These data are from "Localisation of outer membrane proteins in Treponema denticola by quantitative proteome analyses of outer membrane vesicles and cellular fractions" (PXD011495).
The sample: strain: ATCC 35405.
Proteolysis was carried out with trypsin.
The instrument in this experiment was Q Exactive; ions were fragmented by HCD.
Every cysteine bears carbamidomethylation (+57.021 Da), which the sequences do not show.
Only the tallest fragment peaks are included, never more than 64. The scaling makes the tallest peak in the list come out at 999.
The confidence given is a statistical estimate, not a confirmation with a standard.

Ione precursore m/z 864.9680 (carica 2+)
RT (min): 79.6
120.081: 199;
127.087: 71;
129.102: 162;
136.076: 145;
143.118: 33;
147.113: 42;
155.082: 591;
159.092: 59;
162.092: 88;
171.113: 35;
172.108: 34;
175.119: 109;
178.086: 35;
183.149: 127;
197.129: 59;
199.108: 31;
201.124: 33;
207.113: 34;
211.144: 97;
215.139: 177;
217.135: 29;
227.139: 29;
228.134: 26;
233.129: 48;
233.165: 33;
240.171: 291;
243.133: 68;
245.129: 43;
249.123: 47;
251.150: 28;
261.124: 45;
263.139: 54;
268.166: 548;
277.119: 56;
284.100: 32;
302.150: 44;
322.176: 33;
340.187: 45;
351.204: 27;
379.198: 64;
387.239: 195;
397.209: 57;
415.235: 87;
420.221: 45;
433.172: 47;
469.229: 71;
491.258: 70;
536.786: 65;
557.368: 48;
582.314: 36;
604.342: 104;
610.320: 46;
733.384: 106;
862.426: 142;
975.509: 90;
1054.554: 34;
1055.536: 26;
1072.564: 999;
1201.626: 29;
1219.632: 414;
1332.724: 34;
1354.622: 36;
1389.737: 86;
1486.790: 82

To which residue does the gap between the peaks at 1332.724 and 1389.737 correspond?
The two peaks differ by 57.013; this matches glycine (G), residue mass 57.021.

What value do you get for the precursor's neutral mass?
Multiplying (m/z − 1.00728) by 2 gives a neutral mass of 1727.921 Da.

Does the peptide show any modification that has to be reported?
None.

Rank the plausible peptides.
ELPGIFPIEEIASSAR
Est. probability: 90%

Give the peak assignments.
120.081: F immonium, 127.087: PG-CO internal, 143.118: GI-CO internal, 155.082: PG internal, 171.113: GI internal, 175.119: y1, 183.149: LP-CO internal, 211.144: LP internal, 215.139: a2, 217.135: FP-CO internal, 243.133: b2, 245.129: FP internal, 268.166: LPG internal, 322.176: b3-H2O, 340.187: b3, 379.198: b4-H2O, 397.209: b4, 415.235: PGIF internal, 420.221: y4, 469.229: PIEE internal, 491.258: y5, 536.786: y10^2, 582.314: PIEEI internal, 604.342: y6, 610.320: y11^2, 733.384: y7, 862.426: y8, 975.509: y9, 1054.554: y10-H2O, 1055.536: y10-NH3, 1072.564: y10, 1201.626: y11-H2O, 1219.632: y11, 1332.724: y12, 1389.737: y13, 1486.790: y14

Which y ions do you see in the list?
y1, y4, y5, y6, y7, y8, y9, y10, y11, y12, y13 and y14.

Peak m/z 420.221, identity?
The m/z 420.221 peak is y4, meaning the last 4 residues (SSAR), charge 1+.

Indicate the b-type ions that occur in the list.
b2, b3 and b4.

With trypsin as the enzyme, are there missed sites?
No missed cleavages.